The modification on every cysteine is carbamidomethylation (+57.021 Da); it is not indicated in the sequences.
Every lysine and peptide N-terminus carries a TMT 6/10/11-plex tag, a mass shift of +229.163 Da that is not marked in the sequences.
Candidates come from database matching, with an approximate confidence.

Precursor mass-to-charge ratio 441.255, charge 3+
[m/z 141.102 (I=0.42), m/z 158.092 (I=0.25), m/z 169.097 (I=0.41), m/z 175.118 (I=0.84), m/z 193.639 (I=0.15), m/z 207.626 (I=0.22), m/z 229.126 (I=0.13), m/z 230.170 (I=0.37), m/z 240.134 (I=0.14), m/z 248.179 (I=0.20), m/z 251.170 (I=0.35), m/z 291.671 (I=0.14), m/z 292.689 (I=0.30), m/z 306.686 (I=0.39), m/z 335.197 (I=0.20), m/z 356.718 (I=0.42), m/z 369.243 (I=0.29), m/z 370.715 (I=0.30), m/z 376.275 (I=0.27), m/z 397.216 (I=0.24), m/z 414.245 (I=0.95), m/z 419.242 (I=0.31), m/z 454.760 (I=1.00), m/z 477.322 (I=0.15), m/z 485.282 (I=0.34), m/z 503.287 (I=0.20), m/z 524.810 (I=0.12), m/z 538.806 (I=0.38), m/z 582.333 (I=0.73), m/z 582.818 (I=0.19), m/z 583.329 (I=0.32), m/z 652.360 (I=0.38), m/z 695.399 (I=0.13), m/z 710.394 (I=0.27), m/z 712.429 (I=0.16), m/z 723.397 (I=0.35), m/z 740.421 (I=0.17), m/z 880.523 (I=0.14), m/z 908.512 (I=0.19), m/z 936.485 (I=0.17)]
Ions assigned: 175.118 [y1 +R]; 414.245 [y4 +PAA]; 207.626 [y4^2]; 485.282 [y5 +A]; 582.333 [y6 +P]; 291.671 [y6^2]; 710.394 [y8 +GA]; 936.485 [y10 +PE]; 193.639 [b1^2 +R]; 306.686 [b3^2 +PE]; 335.197 [b4^2 +G]; 740.421 [b5 +A]; 370.715 [b5^2]; 419.242 [b6^2 +P]; 908.512 [b7 +A]; 454.760 [b7^2]; 503.287 [b8^2 +P]; 538.806 [b9^2 +A]; 158.092 [y1-17]; 229.126 [y2-17]; 397.216 [y4-17]; 652.360 [b4-17]; 723.397 [b5-17]; 712.429 [a5]; 880.523 [a7]; 141.102 [internal AP-28]; 169.097 [internal AP]; 240.134 [internal APA]; 230.170 [cleaved tag]
Candidate peptides: {"RPEGAPAPAAR": "99%"}
Formula: C54[13C]4H97N18[15N]O16
Theoretical neutral mass: 1320.7465 Da
Explained intensity: 78%
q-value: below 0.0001
Protein match: Glycoprotein endo-alpha-1,2-mannosidase-like protein (MANEAL, Q5VSG8)
Protein's organism: Homo sapiens
Stretches of unproven order: P2-E3

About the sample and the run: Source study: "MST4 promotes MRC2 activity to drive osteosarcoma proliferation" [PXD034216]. Sample source (organism): Homo sapiens. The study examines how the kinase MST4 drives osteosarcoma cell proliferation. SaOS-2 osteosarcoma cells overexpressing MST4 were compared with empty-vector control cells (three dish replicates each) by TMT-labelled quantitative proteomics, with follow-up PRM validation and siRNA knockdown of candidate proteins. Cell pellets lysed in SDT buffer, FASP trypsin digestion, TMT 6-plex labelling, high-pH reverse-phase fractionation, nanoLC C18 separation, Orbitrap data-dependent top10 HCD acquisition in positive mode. Conditions of this sample: strain: SaOS-2; material: osteosarcoma cells; tmt mix: MST4 overexpression and empty vector control, three replicates each. Digestion was done with trypsin. The measurements used Orbitrap Fusion as the mass spectrometer and HCD for fragmentation.